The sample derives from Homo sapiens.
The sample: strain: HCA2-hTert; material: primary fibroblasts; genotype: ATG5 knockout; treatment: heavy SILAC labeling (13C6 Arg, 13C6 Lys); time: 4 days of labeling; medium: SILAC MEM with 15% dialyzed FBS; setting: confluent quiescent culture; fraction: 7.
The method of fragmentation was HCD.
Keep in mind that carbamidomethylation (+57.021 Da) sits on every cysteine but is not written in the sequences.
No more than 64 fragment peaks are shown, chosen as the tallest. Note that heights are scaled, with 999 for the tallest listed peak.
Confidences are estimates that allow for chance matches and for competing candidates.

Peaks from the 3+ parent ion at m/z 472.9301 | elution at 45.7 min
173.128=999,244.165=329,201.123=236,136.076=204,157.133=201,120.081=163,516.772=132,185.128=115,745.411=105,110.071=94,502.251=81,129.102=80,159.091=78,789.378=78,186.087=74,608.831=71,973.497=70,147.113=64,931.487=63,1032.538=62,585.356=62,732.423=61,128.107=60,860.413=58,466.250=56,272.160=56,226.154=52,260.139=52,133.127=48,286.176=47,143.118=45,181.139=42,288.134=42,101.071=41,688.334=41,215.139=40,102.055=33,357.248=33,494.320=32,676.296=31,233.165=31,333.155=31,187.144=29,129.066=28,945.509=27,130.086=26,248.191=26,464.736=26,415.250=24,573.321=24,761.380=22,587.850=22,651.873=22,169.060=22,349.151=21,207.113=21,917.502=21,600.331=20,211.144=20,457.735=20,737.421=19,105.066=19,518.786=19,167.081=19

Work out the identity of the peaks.
147.113	y1 +K
244.165	y2 +P
357.248	y3 +I
745.411	y7
931.487	y8 +W
466.250	y8(2+)
1032.538	y9 +T
516.772	y9(2+)
608.831	y11(2+) +AI
201.123	b2 +SI
272.160	b3 +A
129.102	y1-18
130.086	y1-17
226.154	y2-18
457.735	y8-17(2+)
173.128	a2
157.133	int. IA-28
185.128	int. IA
187.144	int. IT-28
211.144	int. IP
215.139	int. IT
260.139	int. TW-28
286.176	int. AIT
288.134	int. TW
110.071	Imm-H
159.091	Imm-W

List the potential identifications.
SIAITWGGHHIPK - 99%

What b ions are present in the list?
b2 and b3.